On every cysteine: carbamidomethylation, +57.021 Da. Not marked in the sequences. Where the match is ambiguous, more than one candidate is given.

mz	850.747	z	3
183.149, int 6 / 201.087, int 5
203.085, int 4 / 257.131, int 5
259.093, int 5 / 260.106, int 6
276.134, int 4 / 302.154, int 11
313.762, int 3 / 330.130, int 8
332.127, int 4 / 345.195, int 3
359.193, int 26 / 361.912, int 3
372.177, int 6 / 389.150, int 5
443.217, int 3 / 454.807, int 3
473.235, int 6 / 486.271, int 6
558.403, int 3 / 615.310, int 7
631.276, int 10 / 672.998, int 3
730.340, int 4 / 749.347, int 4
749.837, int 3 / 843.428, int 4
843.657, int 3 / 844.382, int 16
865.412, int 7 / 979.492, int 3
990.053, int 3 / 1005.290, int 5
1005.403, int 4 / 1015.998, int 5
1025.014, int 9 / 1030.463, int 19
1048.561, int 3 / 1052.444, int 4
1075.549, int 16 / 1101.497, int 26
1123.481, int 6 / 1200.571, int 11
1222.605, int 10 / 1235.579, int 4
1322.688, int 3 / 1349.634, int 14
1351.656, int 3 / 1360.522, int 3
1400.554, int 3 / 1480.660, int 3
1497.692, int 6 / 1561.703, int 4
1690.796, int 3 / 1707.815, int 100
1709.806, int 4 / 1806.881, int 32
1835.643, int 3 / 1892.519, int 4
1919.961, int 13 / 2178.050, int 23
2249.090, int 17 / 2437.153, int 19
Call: no confident match
Observed mass: 2549.219 Da

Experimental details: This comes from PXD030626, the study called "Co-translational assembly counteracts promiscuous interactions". The sample derives from Saccharomyces cerevisiae. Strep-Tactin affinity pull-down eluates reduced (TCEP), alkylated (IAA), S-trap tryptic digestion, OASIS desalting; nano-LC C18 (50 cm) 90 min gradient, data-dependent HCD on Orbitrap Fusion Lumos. Conditions of this sample: material: affinity pull-down eluate. Digestion of the proteins employed trypsin. Measurements were performed with Orbitrap Fusion Lumos as the instrument. Where isotope peaks gave a fragment's charge, it was converted to its singly charged m/z.